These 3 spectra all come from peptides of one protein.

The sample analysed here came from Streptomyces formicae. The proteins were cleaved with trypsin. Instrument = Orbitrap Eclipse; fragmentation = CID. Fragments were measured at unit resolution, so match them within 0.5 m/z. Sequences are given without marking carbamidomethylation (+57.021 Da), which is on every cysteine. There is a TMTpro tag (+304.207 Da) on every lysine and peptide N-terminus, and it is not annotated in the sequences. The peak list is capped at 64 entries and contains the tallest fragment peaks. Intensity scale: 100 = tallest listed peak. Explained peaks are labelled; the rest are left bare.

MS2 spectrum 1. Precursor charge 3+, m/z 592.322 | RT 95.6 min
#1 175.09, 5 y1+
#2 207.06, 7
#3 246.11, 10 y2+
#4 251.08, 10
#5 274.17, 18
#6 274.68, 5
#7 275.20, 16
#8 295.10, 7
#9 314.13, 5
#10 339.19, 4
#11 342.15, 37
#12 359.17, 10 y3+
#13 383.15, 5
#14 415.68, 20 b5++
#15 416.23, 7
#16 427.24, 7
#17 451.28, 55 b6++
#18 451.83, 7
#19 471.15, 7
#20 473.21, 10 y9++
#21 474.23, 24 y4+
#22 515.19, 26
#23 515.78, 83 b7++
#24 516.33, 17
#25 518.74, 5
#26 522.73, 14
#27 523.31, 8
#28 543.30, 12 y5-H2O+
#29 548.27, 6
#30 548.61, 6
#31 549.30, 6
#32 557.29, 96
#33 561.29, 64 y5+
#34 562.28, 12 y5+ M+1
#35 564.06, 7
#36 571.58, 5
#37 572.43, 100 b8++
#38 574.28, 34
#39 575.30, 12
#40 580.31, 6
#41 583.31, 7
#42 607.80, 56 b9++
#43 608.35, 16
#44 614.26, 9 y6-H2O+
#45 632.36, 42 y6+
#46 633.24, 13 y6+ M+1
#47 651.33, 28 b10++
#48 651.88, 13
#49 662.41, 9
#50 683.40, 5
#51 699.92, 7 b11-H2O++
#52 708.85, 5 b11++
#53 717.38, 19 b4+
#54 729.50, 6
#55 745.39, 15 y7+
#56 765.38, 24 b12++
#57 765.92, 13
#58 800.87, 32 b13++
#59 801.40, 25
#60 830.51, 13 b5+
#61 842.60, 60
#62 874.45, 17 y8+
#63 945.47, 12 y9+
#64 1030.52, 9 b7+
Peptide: DPAEIAEIASDLAR (confidence 0.99)

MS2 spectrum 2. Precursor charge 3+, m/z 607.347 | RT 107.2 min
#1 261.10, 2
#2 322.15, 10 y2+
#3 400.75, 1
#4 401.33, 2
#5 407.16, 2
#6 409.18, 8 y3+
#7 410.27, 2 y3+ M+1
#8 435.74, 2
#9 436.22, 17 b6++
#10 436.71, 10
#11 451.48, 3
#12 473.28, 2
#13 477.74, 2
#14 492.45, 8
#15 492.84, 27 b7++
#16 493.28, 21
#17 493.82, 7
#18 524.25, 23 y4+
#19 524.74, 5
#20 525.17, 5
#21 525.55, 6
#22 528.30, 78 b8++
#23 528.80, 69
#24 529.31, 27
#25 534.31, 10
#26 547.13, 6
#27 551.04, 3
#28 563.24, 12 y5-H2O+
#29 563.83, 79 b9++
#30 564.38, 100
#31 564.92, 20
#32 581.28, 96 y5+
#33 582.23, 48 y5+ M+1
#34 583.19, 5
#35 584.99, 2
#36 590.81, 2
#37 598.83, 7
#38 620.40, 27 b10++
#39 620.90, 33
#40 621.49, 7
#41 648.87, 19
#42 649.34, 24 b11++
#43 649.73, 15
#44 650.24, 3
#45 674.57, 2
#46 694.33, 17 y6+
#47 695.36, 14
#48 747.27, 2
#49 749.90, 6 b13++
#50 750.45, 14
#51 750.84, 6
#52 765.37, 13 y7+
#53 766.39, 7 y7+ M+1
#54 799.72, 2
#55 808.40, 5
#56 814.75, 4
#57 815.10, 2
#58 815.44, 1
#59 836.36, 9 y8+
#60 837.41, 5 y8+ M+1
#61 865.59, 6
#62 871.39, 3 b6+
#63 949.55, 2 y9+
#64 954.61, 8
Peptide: LPVADALAALGDSFR (confidence 0.99)

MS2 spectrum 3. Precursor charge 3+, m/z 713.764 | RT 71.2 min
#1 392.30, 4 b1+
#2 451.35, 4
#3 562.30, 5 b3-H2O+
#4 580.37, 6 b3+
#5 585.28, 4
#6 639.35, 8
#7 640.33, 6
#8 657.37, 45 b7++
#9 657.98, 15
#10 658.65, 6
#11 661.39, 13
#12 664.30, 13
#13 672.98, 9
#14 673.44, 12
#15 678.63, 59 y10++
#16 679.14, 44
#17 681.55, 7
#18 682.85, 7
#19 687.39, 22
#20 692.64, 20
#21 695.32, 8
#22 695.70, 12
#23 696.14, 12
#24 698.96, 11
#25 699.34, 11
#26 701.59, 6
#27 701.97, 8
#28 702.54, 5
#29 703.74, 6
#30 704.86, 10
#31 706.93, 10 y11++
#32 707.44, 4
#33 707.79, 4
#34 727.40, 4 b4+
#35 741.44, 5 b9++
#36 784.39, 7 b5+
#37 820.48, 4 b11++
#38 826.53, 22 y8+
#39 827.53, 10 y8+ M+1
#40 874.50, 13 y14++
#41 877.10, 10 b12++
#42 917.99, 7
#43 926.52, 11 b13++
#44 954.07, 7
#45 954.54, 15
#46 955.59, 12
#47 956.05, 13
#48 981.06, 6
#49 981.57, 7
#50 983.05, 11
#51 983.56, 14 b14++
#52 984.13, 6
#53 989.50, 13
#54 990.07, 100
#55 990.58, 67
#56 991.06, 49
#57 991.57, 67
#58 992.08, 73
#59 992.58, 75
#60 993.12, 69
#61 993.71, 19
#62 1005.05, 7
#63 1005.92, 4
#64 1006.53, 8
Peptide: STSFGPKPATGLVLR (confidence 0.99)

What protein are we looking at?
HTH domain of SpoOJ/ParA/ParB/repB family protein (KY5_1692, A0A291Q4K7).

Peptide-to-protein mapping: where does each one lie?
DPAEIAEIASDLAR (198-211), LPVADALAALGDSFR (266-280), STSFGPKPATGLVLR (407-421).

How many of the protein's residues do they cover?
The peptides cover 44 of the 425 residues, i.e. 10%.